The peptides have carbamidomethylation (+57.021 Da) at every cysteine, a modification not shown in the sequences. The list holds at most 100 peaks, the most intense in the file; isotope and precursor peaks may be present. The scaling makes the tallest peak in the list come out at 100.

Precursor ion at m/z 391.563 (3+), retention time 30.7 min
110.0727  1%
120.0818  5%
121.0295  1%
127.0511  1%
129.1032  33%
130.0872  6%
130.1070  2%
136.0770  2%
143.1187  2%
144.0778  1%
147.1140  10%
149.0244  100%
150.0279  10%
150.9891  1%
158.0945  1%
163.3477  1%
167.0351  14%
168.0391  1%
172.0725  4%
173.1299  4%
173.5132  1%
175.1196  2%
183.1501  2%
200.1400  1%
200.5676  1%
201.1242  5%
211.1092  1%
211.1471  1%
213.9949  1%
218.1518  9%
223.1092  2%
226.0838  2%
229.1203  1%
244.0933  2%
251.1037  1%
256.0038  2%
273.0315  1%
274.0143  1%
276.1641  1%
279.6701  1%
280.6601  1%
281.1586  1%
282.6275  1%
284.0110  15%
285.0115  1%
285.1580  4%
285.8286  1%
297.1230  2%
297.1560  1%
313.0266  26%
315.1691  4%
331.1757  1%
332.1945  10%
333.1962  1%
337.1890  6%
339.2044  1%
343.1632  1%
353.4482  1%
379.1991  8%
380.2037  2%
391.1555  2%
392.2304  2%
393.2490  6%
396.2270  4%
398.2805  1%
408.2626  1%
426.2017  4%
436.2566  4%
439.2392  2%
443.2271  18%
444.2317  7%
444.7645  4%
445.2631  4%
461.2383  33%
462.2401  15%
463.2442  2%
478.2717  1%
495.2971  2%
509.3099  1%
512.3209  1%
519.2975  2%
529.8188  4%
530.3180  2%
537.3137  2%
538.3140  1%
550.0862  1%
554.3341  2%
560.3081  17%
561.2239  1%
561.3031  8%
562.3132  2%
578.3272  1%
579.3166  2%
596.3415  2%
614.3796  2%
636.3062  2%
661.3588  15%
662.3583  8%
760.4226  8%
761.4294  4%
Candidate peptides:
  NGIKVTVENAK, 99%
PTMs: none
Chemical formula: C50H89N15O17
Intensity explained: 48%
Bond coverage: 10 of 10
Protein's organism: Homo sapiens
Identified fragments: 461.24 y_4; 129.10 y_1-H2O; 443.23 y_4-H2O; 560.31 y_5; 661.36 y_6; 462.24 y_4 M+1; 332.19 y_3; 147.11 y_1; 218.15 y_2; 760.42 y_7; 662.36 y_6 M+1; 444.23 y_4-H2O M+1; 130.09 y_1-NH3; 201.12 y_2-NH3; 396.23 b_4-NH3; 445.26 y_8++ M+1; 444.76 y_8++; 529.82 y_10++; 172.07 b_2; 315.17 y_3-NH3; 761.43 y_7 M+1; 285.16 b_3; 436.26 y_8-NH3++; 530.32 y_10++ M+1; 495.30 b_5-NH3; 130.11 y_1-H2O M+1; 463.24 y_4 M+2; 596.34 b_6-NH3; 144.08 a_2; 478.27 b_9++; 343.16 internal VEN; 512.32 b_5; 331.18 y_6++; 280.66 y_5++; 398.28 internal GIKV; 333.20 y_3 M+1; 200.14 y_2-H2O

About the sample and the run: Species of origin: Homo sapiens. Digested with trypsin. Spectra were acquired by HCD fragmentation.